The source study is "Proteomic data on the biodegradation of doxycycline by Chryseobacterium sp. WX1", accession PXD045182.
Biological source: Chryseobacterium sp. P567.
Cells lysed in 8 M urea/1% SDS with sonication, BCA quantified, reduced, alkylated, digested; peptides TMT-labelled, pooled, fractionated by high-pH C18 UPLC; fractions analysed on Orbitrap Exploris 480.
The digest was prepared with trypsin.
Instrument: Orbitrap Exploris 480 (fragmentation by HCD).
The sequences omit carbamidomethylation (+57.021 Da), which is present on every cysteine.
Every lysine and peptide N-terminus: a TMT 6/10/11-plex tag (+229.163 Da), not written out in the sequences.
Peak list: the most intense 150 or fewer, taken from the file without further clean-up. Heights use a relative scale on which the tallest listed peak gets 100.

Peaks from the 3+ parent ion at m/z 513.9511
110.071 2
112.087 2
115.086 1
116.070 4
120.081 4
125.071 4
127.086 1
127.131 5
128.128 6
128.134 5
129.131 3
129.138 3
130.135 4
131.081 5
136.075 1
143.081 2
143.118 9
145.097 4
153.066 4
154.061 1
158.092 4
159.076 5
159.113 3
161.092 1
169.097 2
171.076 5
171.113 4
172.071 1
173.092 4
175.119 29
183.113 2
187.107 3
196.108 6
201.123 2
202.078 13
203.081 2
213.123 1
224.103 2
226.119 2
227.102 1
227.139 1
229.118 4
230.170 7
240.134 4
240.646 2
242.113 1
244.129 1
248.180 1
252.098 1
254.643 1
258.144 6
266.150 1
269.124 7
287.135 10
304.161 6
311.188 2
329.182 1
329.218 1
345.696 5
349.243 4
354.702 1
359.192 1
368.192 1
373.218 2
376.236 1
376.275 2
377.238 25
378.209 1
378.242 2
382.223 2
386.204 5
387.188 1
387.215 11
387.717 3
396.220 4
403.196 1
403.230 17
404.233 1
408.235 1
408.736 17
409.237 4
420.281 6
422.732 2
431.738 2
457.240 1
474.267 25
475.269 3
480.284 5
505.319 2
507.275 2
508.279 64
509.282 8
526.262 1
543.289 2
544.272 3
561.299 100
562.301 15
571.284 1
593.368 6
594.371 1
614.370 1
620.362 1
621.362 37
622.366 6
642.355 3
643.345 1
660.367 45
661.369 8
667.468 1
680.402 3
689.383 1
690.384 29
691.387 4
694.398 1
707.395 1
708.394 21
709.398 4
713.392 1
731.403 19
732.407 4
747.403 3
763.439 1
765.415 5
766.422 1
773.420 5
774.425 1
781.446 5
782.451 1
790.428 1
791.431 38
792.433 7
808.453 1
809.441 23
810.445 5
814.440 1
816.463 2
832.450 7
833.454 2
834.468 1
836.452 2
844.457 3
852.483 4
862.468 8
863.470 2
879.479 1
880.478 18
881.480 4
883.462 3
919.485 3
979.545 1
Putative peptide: FMLSTAVSAVER - very strong
Elemental formula: C65[13C]4H115N16[15N]O20S
Calculated monoisotopic mass: 1538.8330 Da
Precursor mass error: -1.0 ppm
Intensity explained: 81%
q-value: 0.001
Measured neutral mass: 1538.831 Da
Peak labels: imm(R-NH3) 112.087; imm(F) 120.081; reporter 127.131; reporter 128.128; reporter 128.134; reporter 129.131; reporter 129.138; reporter 130.135; internal SA-CO 131.081; internal AV-CO 143.118; internal TA-CO 145.097; y1-NH3 158.092; internal SA 159.076; internal VS-CO 159.113; internal VS-H2O 169.097; internal AV 171.113; internal TA 173.092; y1 175.119; internal LS-H2O 183.113; internal VS 187.107; internal LS 201.123; internal VE 229.118; cleaved tag 230.170; internal AVS-H2O 240.134; internal AVS 258.144; y2-NH3 287.135; y2 304.161; internal AVSA 329.182; a1 349.243; internal STAV 359.192; b1 377.238; b1 isotope 378.242; y3-NH3 386.204; internal SAVE 387.188; y3 403.230; y3 isotope 404.233; y4-NH3 457.240; y4 474.267; y4 isotope 475.269; a2 480.284; b2 508.279; b2 isotope 509.282; y5-H2O 543.289; y5-NH3 544.272; y5 561.299; y5 isotope 562.301; a3 593.368; a3 isotope 594.371; b3 621.362; b3 isotope 622.366; y6-H2O 642.355; y6-NH3 643.345; y6 660.367; y6 isotope 661.369; a4 680.402; b4-H2O 690.384; b4-H2O isotope 691.387; b4 708.394; b4 isotope 709.398; y7-H2O 713.392; y7 731.403; y7 isotope 732.407; a5 781.446; a5 isotope 782.451; b5-H2O 791.431; b5-H2O isotope 792.433; b5 809.441; b5 isotope 810.445; y8-H2O 814.440; y8 832.450; y8 isotope 833.454; a6 852.483; b6-H2O 862.468; b6-H2O isotope 863.470; b6 880.478; b6 isotope 881.480; y9 919.485; b7 979.545